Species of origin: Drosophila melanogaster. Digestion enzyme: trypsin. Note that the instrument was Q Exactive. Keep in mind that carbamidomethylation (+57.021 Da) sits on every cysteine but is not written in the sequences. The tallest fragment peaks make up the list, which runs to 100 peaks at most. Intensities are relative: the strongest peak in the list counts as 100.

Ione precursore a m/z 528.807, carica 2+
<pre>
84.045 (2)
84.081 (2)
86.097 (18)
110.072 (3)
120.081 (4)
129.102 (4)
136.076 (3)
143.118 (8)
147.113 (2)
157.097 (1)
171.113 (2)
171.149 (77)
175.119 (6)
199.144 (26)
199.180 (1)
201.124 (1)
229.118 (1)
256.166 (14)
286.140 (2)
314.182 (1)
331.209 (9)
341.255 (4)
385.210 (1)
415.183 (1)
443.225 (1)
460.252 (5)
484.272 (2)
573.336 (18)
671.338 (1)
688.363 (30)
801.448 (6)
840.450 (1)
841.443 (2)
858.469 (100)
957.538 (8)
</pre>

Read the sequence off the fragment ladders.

With m/z 528.807 and charge 2+, the precursor has a neutral mass of 1055.599 Da.

y ladder from the C-terminus, baseline water + proton = 19.018:
y1 175.119: +156.101 = R
y ion 331.209: +156.090 = a gap that fits R, or G + V (order open)
y ion 460.252: +129.043 = E
y ion 573.336: +113.084 = L/I
y ion 688.363: +115.027 = D
y ion 801.448: +113.085 = L/I
y ion 858.469: +57.021 = G
y ion 957.538: +99.069 = V
From the end of the y ladder to the whole peptide (MH+): 99.07 = V

Here is the b series, read from the N-terminus and starting from a proton (1.007):
b2 199.144: +198.137 = maybe V + V
b3 256.166: +57.022 = G
b5 484.272: +228.106 = a gap that fits D + L/I, or E + V, or M + P (order open)

So far the sequence reads VVGLDLE<156.090>R, with masses in place of the unread parts. Each L may be isoleucine.

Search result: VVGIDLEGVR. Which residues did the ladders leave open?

156.090 = GV (calculated 156.090)
Total: 1055.598 Da calculated, 1055.599 Da from the precursor.

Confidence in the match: very high, 99%
What each peak is:
  84.045 Imm-E-H2O
  86.097 Imm-L/I
  129.102 VG-CO internal
  143.118 GI-CO internal
  157.097 VG internal
  171.113 GI internal
  171.149 a2
  175.119 y1
  199.144 b2
  201.124 ID-CO internal
  229.118 ID internal
  256.166 b3
  286.140 GID internal
  314.182 y3-NH3
  331.209 y3
  385.210 VGID internal
  415.183 DLEG internal
  443.225 y4-NH3
  460.252 y4
  484.272 b5
  573.336 y5
  671.338 y6-NH3
  688.363 y6
  801.448 y7
  840.450 y8-H2O
  841.443 y8-NH3
  858.469 y8
  957.538 y9